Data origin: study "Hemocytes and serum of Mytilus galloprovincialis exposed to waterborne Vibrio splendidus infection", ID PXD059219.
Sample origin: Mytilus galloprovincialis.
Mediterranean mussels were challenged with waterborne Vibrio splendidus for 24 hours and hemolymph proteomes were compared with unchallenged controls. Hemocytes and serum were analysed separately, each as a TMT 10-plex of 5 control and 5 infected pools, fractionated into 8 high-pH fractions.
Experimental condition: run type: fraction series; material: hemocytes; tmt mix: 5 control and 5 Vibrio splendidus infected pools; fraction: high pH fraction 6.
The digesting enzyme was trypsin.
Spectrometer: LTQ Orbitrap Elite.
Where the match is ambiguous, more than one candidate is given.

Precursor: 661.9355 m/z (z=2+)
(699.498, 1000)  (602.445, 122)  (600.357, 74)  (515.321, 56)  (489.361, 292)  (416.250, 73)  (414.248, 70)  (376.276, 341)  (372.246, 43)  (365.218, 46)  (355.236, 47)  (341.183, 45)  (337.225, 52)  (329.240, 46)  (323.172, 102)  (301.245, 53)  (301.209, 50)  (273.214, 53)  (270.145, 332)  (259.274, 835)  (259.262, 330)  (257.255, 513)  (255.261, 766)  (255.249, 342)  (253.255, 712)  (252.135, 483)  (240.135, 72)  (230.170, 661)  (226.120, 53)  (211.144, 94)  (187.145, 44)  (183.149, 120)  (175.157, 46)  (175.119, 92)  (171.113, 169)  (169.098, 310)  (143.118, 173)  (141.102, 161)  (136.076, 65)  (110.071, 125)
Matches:
1) AVAPATIPILK(tmt) [99%]
Mods: a TMT 6/10/11-plex tag on K11 | Molecular formula: C60[13C]4H112N13[15N]O15 | Monoisotopic mass: 1321.8536 Da | Matched intensity: 41% | Backbone bonds with an ion: 5 of 10 | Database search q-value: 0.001
Assigned peaks:
a2 143.118
b2 171.113
tag ion 230.170
int APA 240.135
int PAT-H2O 252.135
int PAT 270.145
int APAT 341.183
y1 376.276
y2 489.361
y3 602.445
y4 699.498